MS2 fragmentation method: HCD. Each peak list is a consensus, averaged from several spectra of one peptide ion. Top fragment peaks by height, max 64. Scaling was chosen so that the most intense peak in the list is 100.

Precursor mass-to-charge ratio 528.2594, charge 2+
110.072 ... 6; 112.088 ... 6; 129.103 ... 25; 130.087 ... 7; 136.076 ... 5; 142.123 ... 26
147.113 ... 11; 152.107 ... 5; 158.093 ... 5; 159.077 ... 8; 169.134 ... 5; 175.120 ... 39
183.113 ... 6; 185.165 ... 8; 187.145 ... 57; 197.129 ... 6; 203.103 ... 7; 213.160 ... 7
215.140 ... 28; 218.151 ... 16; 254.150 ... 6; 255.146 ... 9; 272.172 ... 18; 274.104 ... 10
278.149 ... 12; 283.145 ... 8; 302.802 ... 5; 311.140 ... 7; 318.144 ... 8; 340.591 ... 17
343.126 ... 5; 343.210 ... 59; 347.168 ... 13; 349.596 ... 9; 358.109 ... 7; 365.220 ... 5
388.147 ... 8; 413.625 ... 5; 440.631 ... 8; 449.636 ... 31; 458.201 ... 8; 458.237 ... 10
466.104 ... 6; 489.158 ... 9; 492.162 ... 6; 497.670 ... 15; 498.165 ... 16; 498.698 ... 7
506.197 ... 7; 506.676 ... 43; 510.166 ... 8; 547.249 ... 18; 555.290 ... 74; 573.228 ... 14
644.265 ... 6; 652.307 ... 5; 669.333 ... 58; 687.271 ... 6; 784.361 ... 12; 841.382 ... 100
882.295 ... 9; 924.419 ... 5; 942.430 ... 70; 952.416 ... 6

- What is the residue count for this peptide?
  It contains 10 residues.

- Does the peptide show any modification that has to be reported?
  Modifications to report: none.

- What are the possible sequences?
  ITGDNPDAPR
Probability: 0.99

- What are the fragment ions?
  841.382 = y8; 555.290 = y5; 942.430 = y9; 343.210 = y3; 669.333 = y6; 187.145 = a2; 175.120 = y1; 215.140 = b2; 272.172 = y2; 278.149 = y5++; 274.104 = TGD internal; 458.237 = y4; 255.146 = y2-NH3; 159.077 = TG internal; 388.147 = TGDN internal; 112.088 = imm R-NH3; 197.129 = b2-H2O; 254.150 = b3-H2O; 158.093 = y1-NH3; 924.419 = y9-H2O; 652.307 = y6-NH3

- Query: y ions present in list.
  y1, y2, y3, y4, y5, y6, y8 and y9.

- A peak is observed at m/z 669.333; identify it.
  That's y6 at m/z 669.333, in other words the last 6 residues (NPDAPR), charge 1+.

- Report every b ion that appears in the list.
  b2.

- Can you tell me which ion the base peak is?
  Ion: y8. m/z: 841.382. Corresponds to the last 8 residues (GDNPDAPR), charge 1+.